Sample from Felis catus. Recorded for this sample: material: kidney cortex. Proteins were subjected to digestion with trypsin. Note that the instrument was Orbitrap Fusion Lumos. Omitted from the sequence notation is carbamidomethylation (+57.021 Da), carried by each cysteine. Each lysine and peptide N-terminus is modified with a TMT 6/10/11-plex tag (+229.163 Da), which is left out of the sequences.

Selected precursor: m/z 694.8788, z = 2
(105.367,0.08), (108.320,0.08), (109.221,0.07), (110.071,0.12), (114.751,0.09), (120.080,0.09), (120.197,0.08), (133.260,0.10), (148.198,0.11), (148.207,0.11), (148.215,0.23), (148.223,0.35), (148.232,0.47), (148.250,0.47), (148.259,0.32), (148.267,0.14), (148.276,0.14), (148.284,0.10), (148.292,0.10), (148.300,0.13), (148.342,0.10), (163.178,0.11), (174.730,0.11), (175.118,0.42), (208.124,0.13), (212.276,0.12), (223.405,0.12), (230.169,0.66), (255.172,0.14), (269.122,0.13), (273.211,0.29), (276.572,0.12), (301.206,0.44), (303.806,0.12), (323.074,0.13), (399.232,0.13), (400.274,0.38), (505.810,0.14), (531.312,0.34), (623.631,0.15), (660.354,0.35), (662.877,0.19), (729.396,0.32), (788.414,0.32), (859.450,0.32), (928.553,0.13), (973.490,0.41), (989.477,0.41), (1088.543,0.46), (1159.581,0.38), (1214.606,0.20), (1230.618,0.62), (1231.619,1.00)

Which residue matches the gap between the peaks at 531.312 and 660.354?
Between the peaks lies a gap of 129.042, matching glutamate (E), for which the residue mass is 129.043.

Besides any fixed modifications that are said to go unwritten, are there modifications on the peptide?
Modifications to report: none.

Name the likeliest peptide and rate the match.
AVMEQANLQR [99%]

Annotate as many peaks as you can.
175.118: y1+, 230.169: intact tag, 273.211: a1+, 301.206: b1+, 399.232: y3-NH3+, 400.274: b2+, 531.312: b3+, 660.354: b4+, 729.396: y6+, 788.414: b5+, 859.450: b6+, 973.490: b7+, 989.477: y8+, 1088.543: y9+

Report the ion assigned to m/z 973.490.
You are looking at b7+ at m/z 973.490, which corresponds to the first 7 residues (AVMEQAN), charge 1+.

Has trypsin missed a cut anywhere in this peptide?
The peptide contains none.